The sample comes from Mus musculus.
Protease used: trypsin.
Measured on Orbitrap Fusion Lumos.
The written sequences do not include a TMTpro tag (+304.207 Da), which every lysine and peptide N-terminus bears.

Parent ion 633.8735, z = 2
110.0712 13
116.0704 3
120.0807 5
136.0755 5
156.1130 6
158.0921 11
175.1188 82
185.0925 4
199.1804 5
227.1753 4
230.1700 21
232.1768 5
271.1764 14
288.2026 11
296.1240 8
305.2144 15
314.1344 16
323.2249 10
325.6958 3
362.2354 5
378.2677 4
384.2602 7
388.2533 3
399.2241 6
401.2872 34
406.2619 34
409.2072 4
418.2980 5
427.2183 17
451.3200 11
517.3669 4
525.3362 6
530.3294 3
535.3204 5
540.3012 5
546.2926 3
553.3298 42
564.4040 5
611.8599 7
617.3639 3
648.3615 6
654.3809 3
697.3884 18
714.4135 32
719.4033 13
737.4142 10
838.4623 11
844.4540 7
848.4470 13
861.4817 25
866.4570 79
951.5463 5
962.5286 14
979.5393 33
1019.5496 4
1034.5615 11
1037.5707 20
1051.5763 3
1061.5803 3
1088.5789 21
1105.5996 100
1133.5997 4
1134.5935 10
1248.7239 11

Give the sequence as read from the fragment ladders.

Given a precursor m/z of 633.8735 and a charge of 2+, the neutral mass equals 1265.732 Da.

The y series goes from the C-terminus, and its starting value is water plus a proton (19.018):
y1 175.1188: +156.1010 = R
y2 288.2026: +113.0838 = L/I
y3 401.2872: +113.0846 = L/I
y4 530.3294: +129.0422 = E
y5 617.3639: +87.0345 = S
y6 714.4135: +97.0496 = P
y7 861.4817: +147.0682 = F
Remaining mass between the last y ion and MH+: 405.26 = T with the terminal +304.21

Reading from the N-terminal end, the b series starts at a proton (1.007):
b1 406.2619: +405.2546 = T with the terminal +304.21
b2 553.3298: +147.0679 = F
b4 737.4142: +184.0844 = maybe P + S; order not shown
b5 866.4570: +129.0428 = E
b6 979.5393: +113.0823 = L/I
Between the last b ion and the whole peptide (MH+ - H2O): 269.19 = maybe L/I + R; order not shown

Matched to TFPSEILR, 1265.730 Da calc. Note that the steps do not separate L from I.

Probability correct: 0.99
Annotation:
- 175.1188: y1
- 288.2026: y2
- 401.2872: y3
- 530.3294: y4
- 617.3639: y5
- 714.4135: y6
- 861.4817: y7
- 406.2619: b1
- 553.3298: b2
- 737.4142: b4
- 866.4570: b5
- 979.5393: b6
- 158.0921: y1-NH3
- 271.1764: y2-NH3
- 384.2602: y3-NH3
- 697.3884: y6-NH3
- 844.4540: y7-NH3
- 535.3204: b2-H2O
- 719.4033: b4-H2O
- 848.4470: b5-H2O
- 378.2677: a1
- 525.3362: a2
- 838.4623: a5
- 951.5463: a6
- 185.0925: PS internal
- 199.1804: IL-CO internal
- 227.1753: IL internal
- 296.1240: PSE-H2O internal
- 314.1344: PSE internal
- 427.2183: PSEI internal
- 540.3012: PSEIL internal
- 120.0807: F immonium
- 305.2144: tag ion